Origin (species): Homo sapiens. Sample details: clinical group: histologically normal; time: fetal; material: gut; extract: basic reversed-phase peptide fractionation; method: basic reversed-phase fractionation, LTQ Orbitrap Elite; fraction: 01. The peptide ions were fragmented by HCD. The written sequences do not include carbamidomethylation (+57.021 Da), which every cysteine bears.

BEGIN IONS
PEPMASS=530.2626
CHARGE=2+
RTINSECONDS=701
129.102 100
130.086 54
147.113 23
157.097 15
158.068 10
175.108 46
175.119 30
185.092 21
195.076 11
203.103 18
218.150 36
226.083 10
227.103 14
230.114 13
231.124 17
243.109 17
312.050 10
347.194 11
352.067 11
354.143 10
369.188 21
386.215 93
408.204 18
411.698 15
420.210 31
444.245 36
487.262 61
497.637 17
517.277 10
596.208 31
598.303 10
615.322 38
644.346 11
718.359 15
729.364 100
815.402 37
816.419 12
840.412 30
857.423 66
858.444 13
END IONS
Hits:
* TTQNQTPNR (99%)
Precursor mass error: +0.2 ppm | Explained intensity: 49% | Source protein: Sucrase-isomaltase, intestinal (SI, P14410) | Location: 149-157 | Observed mass: 1058.511 Da | Order not fixed by the main ion series: P7-N8
Peak labels: {"y1": 175.119, "y3": 386.215, "y4": 487.262, "y5": 615.322, "y6": 729.364, "y7": 857.423, "b2": 203.103, "y3-NH3": 369.188, "y7-H2O++": 420.210, "b2-H2O": 185.092, "a2": 175.108, "int TQ": 230.114, "int QN": 243.109}